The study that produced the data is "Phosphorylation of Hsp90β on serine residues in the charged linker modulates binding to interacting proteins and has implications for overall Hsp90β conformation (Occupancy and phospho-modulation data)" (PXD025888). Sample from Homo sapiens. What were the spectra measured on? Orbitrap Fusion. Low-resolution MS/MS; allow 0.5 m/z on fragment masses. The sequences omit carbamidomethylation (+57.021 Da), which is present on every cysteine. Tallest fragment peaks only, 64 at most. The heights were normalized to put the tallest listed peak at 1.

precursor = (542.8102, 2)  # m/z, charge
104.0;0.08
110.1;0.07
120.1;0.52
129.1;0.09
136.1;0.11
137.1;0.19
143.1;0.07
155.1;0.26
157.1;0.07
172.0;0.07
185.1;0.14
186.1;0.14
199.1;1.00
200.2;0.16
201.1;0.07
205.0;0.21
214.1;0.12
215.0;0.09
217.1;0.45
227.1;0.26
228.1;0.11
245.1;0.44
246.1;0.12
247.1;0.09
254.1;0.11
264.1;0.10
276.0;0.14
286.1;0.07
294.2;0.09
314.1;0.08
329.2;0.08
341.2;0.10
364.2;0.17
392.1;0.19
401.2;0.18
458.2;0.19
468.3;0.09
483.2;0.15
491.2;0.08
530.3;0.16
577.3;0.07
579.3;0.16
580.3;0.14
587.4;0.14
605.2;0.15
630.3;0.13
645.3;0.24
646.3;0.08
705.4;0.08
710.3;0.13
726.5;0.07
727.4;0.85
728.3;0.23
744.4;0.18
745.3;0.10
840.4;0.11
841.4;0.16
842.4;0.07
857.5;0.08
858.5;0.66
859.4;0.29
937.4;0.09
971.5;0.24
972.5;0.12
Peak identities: 155.1 (y(1)), 254.1 (y(2)), 401.2 (y(3)), 530.3 (y(4)), 645.3 (y(5)), 744.4 (y(6)), 858.5 (y(7)), 971.5 (y(8)), 227.1 (b(2)), 341.2 (b(3)), 137.1 (y(1)-H2O), 726.5 (y(6)-H2O), 727.4 (y(6)-NH3), 840.4 (y(7)-H2O), 841.4 (y(7)-NH3), 199.1 (a(2)), 120.1 (immonium F), 646.3 (y(5)+i), 728.3 (y(6)-NH3+i), 745.3 (y(6)+i), 842.4 (y(7)-NH3+i), 859.4 (y(7)+i), 972.5 (y(8)+i)
Peptide candidates: {"ILNVDEFVK[+8.0142]": 0.99}
Molecular formula: C44[13C]6H81N9[15N]2O15 | Precursor error: +0.3 ppm | Backbone bonds with an ion: 8 of 8 | Protein: Integrator complex subunit 7 (INTS7, Q9NVH2) | Protein positions: 97-105